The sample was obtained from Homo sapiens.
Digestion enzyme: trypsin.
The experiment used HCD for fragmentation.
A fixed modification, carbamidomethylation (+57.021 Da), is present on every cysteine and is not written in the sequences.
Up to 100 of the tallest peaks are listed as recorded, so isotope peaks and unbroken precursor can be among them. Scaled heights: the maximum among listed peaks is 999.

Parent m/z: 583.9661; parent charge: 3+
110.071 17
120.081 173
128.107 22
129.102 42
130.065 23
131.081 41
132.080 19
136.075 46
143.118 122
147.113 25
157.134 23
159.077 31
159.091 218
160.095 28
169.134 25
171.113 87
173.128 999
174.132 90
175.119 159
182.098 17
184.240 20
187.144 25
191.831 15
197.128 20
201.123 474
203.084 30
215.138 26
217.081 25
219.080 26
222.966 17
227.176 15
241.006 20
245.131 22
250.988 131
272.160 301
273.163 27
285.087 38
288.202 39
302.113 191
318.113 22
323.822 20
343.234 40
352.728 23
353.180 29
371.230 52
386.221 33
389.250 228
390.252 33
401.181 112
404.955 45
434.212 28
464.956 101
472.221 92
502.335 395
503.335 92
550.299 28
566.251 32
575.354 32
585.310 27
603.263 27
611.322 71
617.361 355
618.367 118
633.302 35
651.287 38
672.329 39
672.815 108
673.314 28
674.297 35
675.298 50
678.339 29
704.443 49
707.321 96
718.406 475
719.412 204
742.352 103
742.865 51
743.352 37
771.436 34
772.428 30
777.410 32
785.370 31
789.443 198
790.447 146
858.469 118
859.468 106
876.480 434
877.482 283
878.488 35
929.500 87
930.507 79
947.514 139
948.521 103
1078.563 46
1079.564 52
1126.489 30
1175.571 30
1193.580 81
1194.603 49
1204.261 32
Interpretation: SIAVWDMASATDITLR
Reliability: 0.99
Modified residues: none
Mass error: -0.1 ppm
Share of listed intensity explained: 78%
Bonds covered: 14 of 15
Protein: F-box/WD repeat-containing protein 11 (FBXW11, Q9UKB1)
Protein positions: 341-356
Order not fixed by the main ion series: S1-I2
Marked peaks:
mz,ion
131.081,int. AS-CO
143.118,int. AV-CO
159.077,int. AS
159.091,immonium W
160.095,immonium W iso1
171.113,int. AV
173.128,a(2)
174.132,a(2) iso1
175.119,y(1)
187.144,int. IT-CO
197.128,int. IT-H2O
201.123,b(2)
203.084,int. MA
215.138,int. IT
217.081,int. TD
272.160,b(3)
273.163,b(3) iso1
288.202,y(2)
302.113,int. WD
318.113,int. DMA
343.234,a(4)
371.230,b(4)
386.221,y(7)-H2O++
389.250,y(3)
390.252,y(3) iso1
401.181,int. VWD
472.221,int. AVWD
502.335,y(4)
503.335,y(4) iso1
617.361,y(5)
618.367,y(5) iso1
672.329,b(6)
718.406,y(6)
719.412,y(6) iso1
771.436,y(7)-H2O
785.370,b(7)-H2O
789.443,y(7)
790.447,y(7) iso1
858.469,y(8)-H2O
859.468,y(8)-H2O iso1
876.480,y(8)
877.482,y(8) iso1
878.488,y(8) iso2
929.500,y(9)-H2O
930.507,y(9)-H2O iso1
947.514,y(9)
948.521,y(9) iso1
1078.563,y(10)
1079.564,y(10) iso1
1175.571,y(11)-H2O
1193.580,y(11)